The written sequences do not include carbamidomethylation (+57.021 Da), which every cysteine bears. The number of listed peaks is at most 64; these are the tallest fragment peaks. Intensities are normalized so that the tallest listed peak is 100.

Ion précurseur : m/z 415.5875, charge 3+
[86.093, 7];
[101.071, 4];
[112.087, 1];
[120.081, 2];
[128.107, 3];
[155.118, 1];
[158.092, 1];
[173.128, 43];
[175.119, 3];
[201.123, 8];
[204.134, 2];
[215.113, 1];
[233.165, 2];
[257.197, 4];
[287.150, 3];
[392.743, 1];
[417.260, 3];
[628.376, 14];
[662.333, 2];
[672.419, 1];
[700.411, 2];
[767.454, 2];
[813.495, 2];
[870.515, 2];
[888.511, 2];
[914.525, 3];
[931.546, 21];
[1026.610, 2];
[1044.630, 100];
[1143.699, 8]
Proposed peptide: TVIFRPSVLGR (99%)
PTMs: none
Monoisotopic mass: 1243.7401 Da
Mass error: +0.5 ppm
Intensity explained: 86%
Cleavages seen: 6 of 10
From protein: Alpha-galactosidase (SMACR_05810, A0A8S8ZLT1)
Position in protein: 642-652
Protein's organism: Sordaria macrospora
Observed mass: 1243.741 Da
Order not fixed by the main ion series: P6-G10
Matched peaks: 175.119 = y1 +R, 628.376 = y6, 392.743 = y7 2+ +R, 931.546 = y8 +F, 1044.630 = y9 +I, 1143.699 = y10 +V, 201.123 = b2 +TV, 158.092 = y1-NH3, 215.113 = y2-NH3, 767.454 = y7-NH3, 914.525 = y8-NH3, 1026.610 = y9-H2O, 173.128 = a2, 417.260 = int. IFR, 112.087 = imm(R-NH3), 120.081 = imm(F)

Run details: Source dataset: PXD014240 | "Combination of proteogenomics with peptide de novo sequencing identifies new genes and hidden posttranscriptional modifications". Sample organism: Sordaria macrospora. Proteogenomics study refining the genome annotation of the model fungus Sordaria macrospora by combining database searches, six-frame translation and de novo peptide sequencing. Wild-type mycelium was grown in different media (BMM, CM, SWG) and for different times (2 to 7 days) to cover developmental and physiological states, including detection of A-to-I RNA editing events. Experimental condition: strain: R19027 (wild type); genotype: wild type; genome: PRJNA391581; material: mycelium; time: 7 days; medium: BMM liquid medium; method: trypsin digestion, pH 8. Enzyme: trypsin.